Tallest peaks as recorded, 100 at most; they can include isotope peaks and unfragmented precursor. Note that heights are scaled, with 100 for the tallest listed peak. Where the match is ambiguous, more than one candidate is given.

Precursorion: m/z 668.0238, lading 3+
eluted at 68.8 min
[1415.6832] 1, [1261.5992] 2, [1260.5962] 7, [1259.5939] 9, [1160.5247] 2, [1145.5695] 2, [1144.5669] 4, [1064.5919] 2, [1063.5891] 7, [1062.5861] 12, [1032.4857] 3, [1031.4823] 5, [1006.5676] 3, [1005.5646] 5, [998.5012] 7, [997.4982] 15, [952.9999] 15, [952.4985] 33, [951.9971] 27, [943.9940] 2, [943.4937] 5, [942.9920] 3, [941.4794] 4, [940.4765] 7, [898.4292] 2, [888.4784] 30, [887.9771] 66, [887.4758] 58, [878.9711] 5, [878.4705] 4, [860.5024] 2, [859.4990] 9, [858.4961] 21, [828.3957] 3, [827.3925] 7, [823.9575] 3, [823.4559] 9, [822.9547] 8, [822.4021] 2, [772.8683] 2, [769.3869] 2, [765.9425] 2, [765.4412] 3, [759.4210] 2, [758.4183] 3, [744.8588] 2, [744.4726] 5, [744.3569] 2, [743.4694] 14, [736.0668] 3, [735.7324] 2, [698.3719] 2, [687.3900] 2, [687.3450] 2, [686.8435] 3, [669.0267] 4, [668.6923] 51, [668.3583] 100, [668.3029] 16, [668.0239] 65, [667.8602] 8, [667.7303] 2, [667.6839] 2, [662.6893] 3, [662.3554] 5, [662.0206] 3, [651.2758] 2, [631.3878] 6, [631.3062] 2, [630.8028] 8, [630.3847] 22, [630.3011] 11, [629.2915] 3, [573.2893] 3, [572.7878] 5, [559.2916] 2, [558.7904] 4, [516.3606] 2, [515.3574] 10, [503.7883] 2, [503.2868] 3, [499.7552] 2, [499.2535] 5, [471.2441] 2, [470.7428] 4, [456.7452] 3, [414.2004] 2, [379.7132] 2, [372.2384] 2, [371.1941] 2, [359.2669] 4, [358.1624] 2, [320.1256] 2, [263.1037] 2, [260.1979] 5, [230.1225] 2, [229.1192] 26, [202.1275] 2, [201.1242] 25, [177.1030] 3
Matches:
1. VEEDRPTLGFDIDGVVIK, near certain
Formula: C89H144N22O30; Precursor error: +3.8 ppm; Intensity explained: 92%; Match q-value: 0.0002; From protein: DNA ligase (ligA, Q8XBL5); Organism: Escherichia coli; Measured neutral mass: 2001.050 Da; Order taken from the database: P6-T7, I17-K18
Interpreted peaks: y2 +IK = 260.20; y3 +V = 359.27; y5 +GV = 515.36; y6 +D = 630.38; y7 +I = 743.47; y7++ = 372.24; y8 +D = 858.50; y9 +F = 1005.56; y9++ = 503.29; y10 +G = 1062.59; y13++ +PTL = 687.39; y14++ +R = 765.44; y15++ +D = 822.95; y16++ +E = 887.48; y17++ +E = 952.00; b2 +VE = 229.12; b3 +E = 358.16; b5 +DR = 629.29; b7 +PT = 827.39; b7++ = 414.20; b8 +L = 940.48; b8++ = 470.74; b9 +G = 997.50; b9++ = 499.25; b10 +F = 1144.57; b10++ = 572.79; b11 +D = 1259.59; b11++ = 630.30; b12++ +I = 686.84; b13++ +D = 744.36; b14++ +G = 772.87; b15++ +V = 822.40; y16-H2O++ = 878.47; y16-NH3++ = 878.97; y17-H2O++ = 942.99; a2 = 201.12; precursor-H2O+++ = 662.02; precursor+++ = 668.02; int FD = 263.10; int GFD = 320.13; int DGVV = 371.19; a2 isotope = 202.13; b2 isotope = 230.12; b8++ isotope = 471.24; b9++ isotope = 499.76; y9++ isotope = 503.79; y5 isotope = 516.36; b10++ isotope = 573.29; b11++ isotope = 630.80; b11++ 2nd isotope = 631.31; y6 isotope = 631.39; precursor-H2O+++ isotope = 662.36; precursor-H2O+++ 2nd isotope = 662.69; precursor+++ isotope = 668.36; precursor+++ 2nd isotope = 668.69; precursor+++ 3rd isotope = 669.03; b12++ isotope = 687.35; y7 isotope = 744.47; b13++ isotope = 744.86; y14++ isotope = 765.94; y15++ isotope = 823.46; y15++ 2nd isotope = 823.96; b7 isotope = 828.40; y8 isotope = 859.50; y8 2nd isotope = 860.50; y16++ isotope = 887.98; y16++ 2nd isotope = 888.48; b8 isotope = 941.48; y17-H2O++ isotope = 943.49; y17-H2O++ 2nd isotope = 943.99; y17++ isotope = 952.50; y17++ 2nd isotope = 953.00; b9 isotope = 998.50; y9 isotope = 1006.57; y10 isotope = 1063.59; y10 2nd isotope = 1064.59; b10 isotope = 1145.57; b11 isotope = 1260.60; b11 2nd isotope = 1261.60

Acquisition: Source species: Escherichia coli. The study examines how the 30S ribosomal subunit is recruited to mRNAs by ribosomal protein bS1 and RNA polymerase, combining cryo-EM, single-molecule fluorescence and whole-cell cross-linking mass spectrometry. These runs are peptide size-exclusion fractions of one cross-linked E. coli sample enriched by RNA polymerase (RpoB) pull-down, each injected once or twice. The sample: fraction: peptide SEC fraction 8. Enzyme used for proteolysis: trypsin. The instrument was Orbitrap Fusion Lumos, and the fragmentation method was HCD.